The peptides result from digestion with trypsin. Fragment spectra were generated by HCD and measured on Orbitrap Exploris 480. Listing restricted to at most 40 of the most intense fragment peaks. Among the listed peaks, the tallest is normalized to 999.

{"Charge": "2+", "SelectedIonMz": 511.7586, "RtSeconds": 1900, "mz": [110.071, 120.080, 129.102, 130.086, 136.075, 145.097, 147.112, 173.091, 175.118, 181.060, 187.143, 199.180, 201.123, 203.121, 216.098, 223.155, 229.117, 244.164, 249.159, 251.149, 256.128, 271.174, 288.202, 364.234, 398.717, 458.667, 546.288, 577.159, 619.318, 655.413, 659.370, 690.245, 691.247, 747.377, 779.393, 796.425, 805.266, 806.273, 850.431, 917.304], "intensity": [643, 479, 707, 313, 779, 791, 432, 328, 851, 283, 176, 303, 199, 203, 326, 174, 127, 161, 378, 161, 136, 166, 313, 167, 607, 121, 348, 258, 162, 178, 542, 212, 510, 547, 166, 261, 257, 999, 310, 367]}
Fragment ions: [(147.112, "y1 +K"), (779.393, "y6"), (850.431, "y7 +A"), (173.091, "b2 +TA"), (129.102, "y1-H2O"), (130.086, "y1-NH3"), (145.097, "a2")]
Call: TAADW[+31.9898]LSVK
How sure: very weak